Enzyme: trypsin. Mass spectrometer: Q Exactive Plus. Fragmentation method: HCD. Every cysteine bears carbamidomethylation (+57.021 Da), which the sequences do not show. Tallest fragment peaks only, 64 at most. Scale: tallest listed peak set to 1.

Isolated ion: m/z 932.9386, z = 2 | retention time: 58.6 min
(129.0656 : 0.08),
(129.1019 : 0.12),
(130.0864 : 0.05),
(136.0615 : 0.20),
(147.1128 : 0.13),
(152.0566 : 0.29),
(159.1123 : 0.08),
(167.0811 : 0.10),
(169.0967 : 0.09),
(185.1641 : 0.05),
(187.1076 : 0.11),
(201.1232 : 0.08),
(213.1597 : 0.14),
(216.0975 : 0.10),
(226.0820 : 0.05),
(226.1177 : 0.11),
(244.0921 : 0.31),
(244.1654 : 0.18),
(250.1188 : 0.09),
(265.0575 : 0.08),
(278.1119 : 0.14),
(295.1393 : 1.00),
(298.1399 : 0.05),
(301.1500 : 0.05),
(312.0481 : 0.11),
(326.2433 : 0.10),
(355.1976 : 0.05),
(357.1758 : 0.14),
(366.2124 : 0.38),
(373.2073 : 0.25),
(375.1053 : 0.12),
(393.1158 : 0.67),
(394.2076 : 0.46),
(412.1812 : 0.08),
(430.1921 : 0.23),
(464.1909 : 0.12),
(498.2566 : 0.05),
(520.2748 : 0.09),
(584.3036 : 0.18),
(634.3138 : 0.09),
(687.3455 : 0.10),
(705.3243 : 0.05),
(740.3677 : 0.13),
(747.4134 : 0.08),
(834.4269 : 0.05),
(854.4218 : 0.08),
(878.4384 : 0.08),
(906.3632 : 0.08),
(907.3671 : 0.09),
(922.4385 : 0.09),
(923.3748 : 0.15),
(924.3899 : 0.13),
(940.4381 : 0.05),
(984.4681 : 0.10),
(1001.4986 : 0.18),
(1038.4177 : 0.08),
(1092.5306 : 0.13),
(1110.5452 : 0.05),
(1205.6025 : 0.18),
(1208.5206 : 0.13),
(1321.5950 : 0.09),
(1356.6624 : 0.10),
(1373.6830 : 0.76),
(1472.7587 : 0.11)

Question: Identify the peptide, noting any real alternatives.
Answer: S(+79.97)PQVPAAQQMLNFPEK (0.99)

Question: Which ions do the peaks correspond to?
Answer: 129.1019 y1-18, 130.0864 y1-17, 147.1128 y1, 167.0811 b2-98, 169.0967 internal PA, 226.1177 internal PQ, 265.0575 b2, 295.1393 b3-98, 355.1976 y3-18, 373.2073 y3, 375.1053 b3-18, 393.1158 b3, 394.2076 b4-98, 520.2748 y4, 634.3138 y5, 687.3455 y12^2, 878.4384 y7, 1205.6025 y10, 1356.6624 y12-17, 1373.6830 y12, 1472.7587 y13